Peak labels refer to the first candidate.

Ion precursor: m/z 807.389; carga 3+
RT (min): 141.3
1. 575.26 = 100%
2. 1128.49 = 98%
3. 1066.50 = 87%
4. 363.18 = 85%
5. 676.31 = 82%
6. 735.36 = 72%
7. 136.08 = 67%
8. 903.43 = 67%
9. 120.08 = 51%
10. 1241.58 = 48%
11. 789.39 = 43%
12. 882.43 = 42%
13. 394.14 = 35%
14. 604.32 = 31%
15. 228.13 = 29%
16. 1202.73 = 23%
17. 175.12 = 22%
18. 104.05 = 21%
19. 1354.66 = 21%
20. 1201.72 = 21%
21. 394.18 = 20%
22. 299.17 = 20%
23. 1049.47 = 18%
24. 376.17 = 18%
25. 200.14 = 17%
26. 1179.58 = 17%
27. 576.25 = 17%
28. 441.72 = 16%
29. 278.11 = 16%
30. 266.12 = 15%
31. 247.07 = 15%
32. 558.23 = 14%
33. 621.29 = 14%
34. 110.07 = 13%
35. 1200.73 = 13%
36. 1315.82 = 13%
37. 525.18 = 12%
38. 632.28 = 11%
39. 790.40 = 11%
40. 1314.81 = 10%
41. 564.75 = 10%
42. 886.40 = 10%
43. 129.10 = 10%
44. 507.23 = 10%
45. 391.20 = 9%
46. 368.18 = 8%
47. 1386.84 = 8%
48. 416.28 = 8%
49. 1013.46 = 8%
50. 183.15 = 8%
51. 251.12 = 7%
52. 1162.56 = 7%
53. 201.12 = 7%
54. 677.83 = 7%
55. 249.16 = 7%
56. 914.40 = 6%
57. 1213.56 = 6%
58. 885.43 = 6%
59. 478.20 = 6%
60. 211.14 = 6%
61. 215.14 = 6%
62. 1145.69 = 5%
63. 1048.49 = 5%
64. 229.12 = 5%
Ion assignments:
- 175.12: y(1) +R
- 363.18: y(3) +GM
- 478.20: y(4) +D
- 575.26: y(5) +P
- 676.31: y(6) +T
- 789.39: y(7) +L
- 903.43: y(8) +N
- 1066.50: y(9) +Y
- 1179.58: y(10) +L
- 266.12: b(2) +HQ
- 394.18: b(3) +Q
- 604.32: b(5) +PL
- 735.36: b(6) +M
- 368.18: b(6)^2+
- 882.43: b(7) +F
- 441.72: b(7)^2+
- 1013.46: b(8) +M
- 1128.49: b(9) +D
- 564.75: b(9)^2+
- 1241.58: b(10) +L
- 621.29: b(10)^2+
- 1354.66: b(11) +L
- 677.83: b(11)^2+
- 558.23: y(5)-NH3
- 885.43: y(8)-H2O
- 886.40: y(8)-NH3
- 1048.49: y(9)-H2O
- 1049.47: y(9)-NH3
- 1162.56: y(10)-NH3
- 376.17: b(3)-H2O
- 183.15: internal PL-CO
- 200.14: internal NL-CO
- 201.12: internal DL-CO
- 211.14: internal PL
- 215.14: internal LT
- 228.13: internal NL
- 229.12: internal DL
- 247.07: internal MD
- 278.11: internal YN
- 391.20: internal LYN
- 394.14: internal FMD
- 507.23: internal FMDL
- 525.18: internal MFMD
- 104.05: M immonium
- 110.07: H immonium
- 120.08: F immonium
- 136.08: Y immonium
Proposed peptide: HQQPLMFMDLLYNLTPDGMR (0.99)
Modified residues: none; Formula: C107H166N28O30S3; Explained intensity: 87%; Cleavages seen: 16 of 19; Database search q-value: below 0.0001; From protein: Leukotriene-B4 omega-hydroxylase 3 (Cyp4f14, Q9EP75); Protein positions: 236-255; Organism: Mus musculus; Measured neutral mass: 2419.145 Da

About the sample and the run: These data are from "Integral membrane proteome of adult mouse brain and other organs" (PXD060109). The sample under study is from Mus musculus. Sample details: genotype: wild type; material: intestine; extract: integral membrane fraction (carbonate-extracted); time: adult. Digestion: trypsin.